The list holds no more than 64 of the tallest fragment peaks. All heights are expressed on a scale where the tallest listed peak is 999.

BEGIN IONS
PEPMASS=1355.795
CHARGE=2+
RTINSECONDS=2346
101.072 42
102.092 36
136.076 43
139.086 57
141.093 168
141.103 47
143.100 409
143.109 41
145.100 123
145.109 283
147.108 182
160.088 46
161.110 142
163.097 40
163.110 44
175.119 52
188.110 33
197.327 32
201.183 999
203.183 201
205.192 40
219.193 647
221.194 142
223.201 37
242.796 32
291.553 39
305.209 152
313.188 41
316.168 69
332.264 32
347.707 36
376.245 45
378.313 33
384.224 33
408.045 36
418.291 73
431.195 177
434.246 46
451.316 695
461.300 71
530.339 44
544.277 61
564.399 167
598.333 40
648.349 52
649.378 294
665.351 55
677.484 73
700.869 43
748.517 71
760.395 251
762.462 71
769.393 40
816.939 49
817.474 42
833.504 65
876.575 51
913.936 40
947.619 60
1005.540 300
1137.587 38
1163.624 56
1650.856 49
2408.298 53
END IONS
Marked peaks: 101.072 [Imm-Q], 305.209 [whole tag], 313.188 [int IAQ], 384.224 [int IAQA], 451.316 [y(1)], 564.399 [y(2)], 649.378 [b(3)], 677.484 [y(3)], 748.517 [y(4)], 760.395 [b(13)-H2O 2+], 762.462 [b(4)], 769.393 [b(13) 2+], 816.939 [b(14)-H2O 2+], 833.504 [b(5)], 876.575 [y(5)], 947.619 [y(6)], 1005.540 [b(7)], 1163.624 [b(9)], 1650.856 [b(14)]
Peptide call: TK(+304.21)DLAGDGTTTATIIAQALIK(+304.21)
Confidence: confident, 99%
Mods: an iTRAQ 8-plex tag on K2 and an iTRAQ 8-plex tag on K21; Chemical formula: C105[13C]14H208N30[15N]2O38; Matched intensity: 34%; Bonds covered: 13 of 20; Taxon: Microcystis aeruginosa

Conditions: This one is from Microcystis aeruginosa. Sample details: strain: FACHB-905; material: cells; medium: BG-11 with varied phosphorus; time: 7 days; mixed conditions: phosphorus 5.4 mg/L (2 replicates), 0.054 mg/L (3 replicates), 0 mg/L (3 replicates); fraction: SCX fraction 10. Protein cleavage by trypsin. Instrument and fragmentation method: Q Exactive HF, HCD.